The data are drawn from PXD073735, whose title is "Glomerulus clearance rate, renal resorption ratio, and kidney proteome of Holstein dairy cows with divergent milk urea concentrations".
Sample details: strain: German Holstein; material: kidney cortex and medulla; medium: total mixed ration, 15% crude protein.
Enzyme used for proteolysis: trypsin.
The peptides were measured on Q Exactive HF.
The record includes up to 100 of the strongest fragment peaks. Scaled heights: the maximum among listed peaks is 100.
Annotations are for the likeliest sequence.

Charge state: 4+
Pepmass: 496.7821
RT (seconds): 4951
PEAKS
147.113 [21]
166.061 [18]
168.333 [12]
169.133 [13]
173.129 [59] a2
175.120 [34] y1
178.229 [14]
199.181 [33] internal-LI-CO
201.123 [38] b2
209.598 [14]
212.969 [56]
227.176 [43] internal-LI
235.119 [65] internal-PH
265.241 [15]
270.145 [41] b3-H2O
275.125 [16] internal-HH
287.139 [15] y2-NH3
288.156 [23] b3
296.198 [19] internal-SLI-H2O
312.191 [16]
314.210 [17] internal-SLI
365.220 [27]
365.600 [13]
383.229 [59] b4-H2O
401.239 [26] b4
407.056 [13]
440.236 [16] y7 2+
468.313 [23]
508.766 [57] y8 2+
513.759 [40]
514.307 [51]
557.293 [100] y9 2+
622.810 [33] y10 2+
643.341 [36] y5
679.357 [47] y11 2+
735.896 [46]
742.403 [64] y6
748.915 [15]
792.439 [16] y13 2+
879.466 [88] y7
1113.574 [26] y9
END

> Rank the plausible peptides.
- LSSLIIIMPHHVEPLER - 0.99